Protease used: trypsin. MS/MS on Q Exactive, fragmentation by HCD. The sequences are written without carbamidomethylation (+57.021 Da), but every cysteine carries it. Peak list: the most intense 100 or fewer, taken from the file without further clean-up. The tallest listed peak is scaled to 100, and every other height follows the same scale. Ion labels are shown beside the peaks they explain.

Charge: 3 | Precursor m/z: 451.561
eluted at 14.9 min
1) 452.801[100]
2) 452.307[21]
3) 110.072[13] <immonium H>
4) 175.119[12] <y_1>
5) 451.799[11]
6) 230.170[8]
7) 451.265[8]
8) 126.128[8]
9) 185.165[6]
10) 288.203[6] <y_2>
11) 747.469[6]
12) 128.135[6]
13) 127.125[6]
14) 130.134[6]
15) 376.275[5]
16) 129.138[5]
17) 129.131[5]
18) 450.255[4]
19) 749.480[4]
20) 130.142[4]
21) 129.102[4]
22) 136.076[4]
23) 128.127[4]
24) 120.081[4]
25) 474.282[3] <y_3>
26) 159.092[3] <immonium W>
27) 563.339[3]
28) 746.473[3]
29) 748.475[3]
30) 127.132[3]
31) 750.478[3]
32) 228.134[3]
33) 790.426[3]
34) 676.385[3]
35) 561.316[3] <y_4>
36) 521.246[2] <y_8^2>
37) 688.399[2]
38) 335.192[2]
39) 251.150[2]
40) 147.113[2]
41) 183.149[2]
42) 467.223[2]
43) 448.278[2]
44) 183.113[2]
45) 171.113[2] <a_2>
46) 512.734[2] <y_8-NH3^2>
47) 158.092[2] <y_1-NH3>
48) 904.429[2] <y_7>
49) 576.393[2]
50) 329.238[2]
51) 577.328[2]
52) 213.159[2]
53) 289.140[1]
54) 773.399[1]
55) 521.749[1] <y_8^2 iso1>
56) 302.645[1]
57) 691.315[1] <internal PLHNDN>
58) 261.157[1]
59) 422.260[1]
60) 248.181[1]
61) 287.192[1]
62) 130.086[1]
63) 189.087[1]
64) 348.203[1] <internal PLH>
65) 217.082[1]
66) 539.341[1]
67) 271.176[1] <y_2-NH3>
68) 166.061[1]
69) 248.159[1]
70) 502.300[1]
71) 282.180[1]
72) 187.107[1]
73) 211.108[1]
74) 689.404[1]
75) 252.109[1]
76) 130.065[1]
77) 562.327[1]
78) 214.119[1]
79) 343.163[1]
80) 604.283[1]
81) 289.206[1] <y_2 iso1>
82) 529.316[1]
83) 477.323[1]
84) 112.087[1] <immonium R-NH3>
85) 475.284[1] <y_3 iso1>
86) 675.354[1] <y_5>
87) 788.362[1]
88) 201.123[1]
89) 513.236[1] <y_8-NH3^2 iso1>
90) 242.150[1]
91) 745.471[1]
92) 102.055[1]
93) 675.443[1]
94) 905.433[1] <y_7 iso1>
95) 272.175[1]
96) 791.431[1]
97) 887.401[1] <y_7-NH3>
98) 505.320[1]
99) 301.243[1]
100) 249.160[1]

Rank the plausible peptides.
{"TPLHNDNSWIR": 0.99}
Likely interfering peptide: INVELSTK, charge 2, m/z 452.26; its peaks: y_1 147.11, b_2 228.13, y_2 248.16, y_3 335.19, y_4 448.28, y_6 676.39, y_7 790.43